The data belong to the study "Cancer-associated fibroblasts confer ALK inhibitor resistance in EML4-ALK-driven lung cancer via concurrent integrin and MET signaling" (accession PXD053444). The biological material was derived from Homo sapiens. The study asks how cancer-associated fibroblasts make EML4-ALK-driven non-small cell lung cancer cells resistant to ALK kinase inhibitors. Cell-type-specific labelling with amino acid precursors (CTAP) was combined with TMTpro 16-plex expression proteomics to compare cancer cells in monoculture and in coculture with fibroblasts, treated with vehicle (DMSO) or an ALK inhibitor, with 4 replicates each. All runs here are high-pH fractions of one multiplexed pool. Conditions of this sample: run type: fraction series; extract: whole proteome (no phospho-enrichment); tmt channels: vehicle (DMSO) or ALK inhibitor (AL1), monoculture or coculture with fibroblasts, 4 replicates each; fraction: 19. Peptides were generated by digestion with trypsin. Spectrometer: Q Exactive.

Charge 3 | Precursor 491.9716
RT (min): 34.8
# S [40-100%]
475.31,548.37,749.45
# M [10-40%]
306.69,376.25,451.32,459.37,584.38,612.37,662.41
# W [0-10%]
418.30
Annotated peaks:
451.32,y1+ +K(+304.21)
548.37,y2+ +P
662.41,y3+ +N
749.45,y4+ +S
376.25,b1+ +(+304.21)-A
475.31,b2+ +V
612.37,b3+ +H
306.69,b3++
584.38,a3+
Assignment: (+304.21)-AVHISNPK(+304.21)
How sure: firm, 99%
Molecular formula: C54[13C]14H114N14[15N]4O17; Theoretical neutral mass: 1472.8960 Da; Precursor mass error: -2.1 ppm; Backbone bonds with an ion: 7 of 7; Measured neutral mass: 1472.893 Da; Residues the ladder does not order: none